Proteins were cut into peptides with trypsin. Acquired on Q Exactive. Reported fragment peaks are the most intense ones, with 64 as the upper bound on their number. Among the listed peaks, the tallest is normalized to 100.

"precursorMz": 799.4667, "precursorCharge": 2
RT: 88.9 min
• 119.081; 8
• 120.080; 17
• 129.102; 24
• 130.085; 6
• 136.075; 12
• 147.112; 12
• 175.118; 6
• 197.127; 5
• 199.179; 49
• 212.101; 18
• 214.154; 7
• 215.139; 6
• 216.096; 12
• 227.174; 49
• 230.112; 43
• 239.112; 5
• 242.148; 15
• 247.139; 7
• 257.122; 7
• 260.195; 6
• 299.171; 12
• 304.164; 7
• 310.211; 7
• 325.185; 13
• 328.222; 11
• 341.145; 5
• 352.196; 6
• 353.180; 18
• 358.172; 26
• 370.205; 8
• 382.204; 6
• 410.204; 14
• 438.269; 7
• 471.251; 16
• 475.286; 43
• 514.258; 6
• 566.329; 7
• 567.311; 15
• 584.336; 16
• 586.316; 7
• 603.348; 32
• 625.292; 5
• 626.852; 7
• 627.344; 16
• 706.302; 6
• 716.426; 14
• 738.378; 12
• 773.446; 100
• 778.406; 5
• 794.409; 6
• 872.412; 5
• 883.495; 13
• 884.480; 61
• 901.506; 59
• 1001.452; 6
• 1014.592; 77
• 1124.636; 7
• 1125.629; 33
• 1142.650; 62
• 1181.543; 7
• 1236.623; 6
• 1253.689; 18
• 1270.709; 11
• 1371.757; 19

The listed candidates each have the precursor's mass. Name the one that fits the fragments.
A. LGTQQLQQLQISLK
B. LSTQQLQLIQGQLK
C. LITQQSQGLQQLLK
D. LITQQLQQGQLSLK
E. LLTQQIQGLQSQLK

E
Ion types: b and y; matched: 2 for A, 2 for B, 9 for C, 11 for D and 14 for E.

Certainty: very high
Ions assigned: 773.446: y7, 1014.592: y9, 1142.650: y10, 884.480: y8-NH3, 901.506: y8, 227.174: b2, 199.179: a2, 475.286: y4, 230.112: int(TQ), 1125.629: y10-NH3, 603.348: y5, 358.172: int(TQQ), 129.102: y1-H2O, 1371.757: y12, 212.101: int(TQ-H2O), 1253.689: y11-NH3, 584.336: b5, 627.344: y11-NH3²⁺, 471.251: int(LTQQ), 242.148: int(QI), 567.311: b5-NH3, 716.426: y6, 883.495: y8-H2O, 216.096: int(QS), 299.171: int(IQG), 147.112: y1, 328.222: b3, 1270.709: y11, 370.205: int(QQI), 586.316: y5-NH3, 214.154: int(QI-CO), 310.211: b3-H2O, 438.269: b4-H2O, 257.122: int(QQ), 1124.636: y10-H2O, 566.329: b5-H2O, 626.852: y11-H2O²⁺, 260.195: y2, 215.139: int(LT), 130.085: y1-NH3, 197.127: int(LT-H2O)